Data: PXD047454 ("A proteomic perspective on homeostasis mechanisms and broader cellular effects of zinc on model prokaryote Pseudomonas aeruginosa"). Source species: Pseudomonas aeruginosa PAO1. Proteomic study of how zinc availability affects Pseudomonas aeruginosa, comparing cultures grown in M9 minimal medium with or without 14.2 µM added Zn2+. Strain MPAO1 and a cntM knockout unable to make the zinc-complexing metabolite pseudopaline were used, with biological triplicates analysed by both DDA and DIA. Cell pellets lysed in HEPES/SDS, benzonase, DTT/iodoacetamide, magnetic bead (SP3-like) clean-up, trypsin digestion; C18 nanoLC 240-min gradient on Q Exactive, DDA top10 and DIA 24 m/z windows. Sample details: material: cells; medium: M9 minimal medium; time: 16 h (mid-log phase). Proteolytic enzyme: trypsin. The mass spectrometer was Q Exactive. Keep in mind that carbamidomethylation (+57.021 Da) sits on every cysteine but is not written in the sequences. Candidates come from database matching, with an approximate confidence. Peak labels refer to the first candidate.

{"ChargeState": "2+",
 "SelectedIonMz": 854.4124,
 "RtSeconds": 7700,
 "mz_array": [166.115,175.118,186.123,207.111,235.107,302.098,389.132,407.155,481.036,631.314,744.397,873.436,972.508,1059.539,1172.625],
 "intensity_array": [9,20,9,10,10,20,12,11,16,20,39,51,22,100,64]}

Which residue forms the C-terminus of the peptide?
Arginine, symbol R.

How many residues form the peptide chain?
A total of 15 residues.

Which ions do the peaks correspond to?
- 175.118: y1
- 207.111: a2
- 235.107: b2
- 302.098: internal-DGE
- 389.132: internal-SDGE
- 407.155: b4
- 631.314: y5
- 744.397: y6
- 873.436: y7
- 972.508: y8
- 1059.539: y9
- 1172.625: y10

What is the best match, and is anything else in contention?
FSDGEISVEINENVR
Confidence in the match: confident

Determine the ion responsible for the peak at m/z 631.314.
Peak m/z 631.314 -> y5: the last 5 residues (NENVR), charge 1+.